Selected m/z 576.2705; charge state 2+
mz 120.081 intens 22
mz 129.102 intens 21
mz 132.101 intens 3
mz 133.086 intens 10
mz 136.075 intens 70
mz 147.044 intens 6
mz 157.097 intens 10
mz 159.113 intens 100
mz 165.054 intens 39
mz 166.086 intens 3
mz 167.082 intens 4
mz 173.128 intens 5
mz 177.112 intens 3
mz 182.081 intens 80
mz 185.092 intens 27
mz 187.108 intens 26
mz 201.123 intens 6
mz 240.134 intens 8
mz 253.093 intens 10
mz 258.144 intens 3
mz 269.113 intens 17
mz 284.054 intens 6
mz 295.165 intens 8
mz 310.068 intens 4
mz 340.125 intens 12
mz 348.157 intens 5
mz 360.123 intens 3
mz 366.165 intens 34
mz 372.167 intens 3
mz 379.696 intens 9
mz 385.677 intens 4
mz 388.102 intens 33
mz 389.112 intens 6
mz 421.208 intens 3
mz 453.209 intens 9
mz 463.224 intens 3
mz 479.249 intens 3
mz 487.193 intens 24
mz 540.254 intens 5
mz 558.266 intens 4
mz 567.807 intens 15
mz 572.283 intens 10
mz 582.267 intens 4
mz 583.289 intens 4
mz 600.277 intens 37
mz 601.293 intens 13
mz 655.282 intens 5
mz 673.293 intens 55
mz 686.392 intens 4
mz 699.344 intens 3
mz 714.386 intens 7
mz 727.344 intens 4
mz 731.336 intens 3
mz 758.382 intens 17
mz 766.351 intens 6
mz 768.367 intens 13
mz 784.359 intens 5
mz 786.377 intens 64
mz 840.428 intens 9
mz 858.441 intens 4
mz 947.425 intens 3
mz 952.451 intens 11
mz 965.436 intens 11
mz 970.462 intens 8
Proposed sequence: SVFSHDLPSY
Reliability: secure
Modifications: none | Molecular formula: C53H74N12O17 | Theoretical neutral mass: 1150.5295 Da | Error: -2.6 ppm | Cleavages seen: 7 of 9 | Species: Homo sapiens | Neutral mass: 1150.526 Da | Stretches of unproven order: S1-V2, F3-S4
Ion assignments:
mz,ion
159.113,a2+
182.081,y1+
136.075,imm. Y
786.377,b7+
673.293,b6+
366.165,y3+
185.092,int(PS)
187.108,b2+
487.193,int(FSHD)
120.081,imm. F
758.382,a7+
269.113,y2+
768.367,b7-H2O+
340.125,int(SHD)
965.436,y8+
952.451,b9-H2O+
157.097,int(PS-CO)
253.093,int(HD)
453.209,int(SHDL)
970.462,b9+
348.157,y3-H2O+
655.282,b6-H2O+
540.254,b5-H2O+
558.266,b5+
167.082,int(PS-H2O)
947.425,y8-H2O+
372.167,int(FSH)
479.249,y4+
421.208,b4+
731.336,y6+

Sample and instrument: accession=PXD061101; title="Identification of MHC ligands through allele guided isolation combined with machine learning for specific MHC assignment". Sample organism: Homo sapiens. Conditions of this sample: strain: LP-1; material: cell line MHC class I immunopeptides; extract: 35% acetonitrile C18 elution. Take into account that no protease digestion was applied to these peptides. MS2 spectra: HCD, acquired on Q Exactive.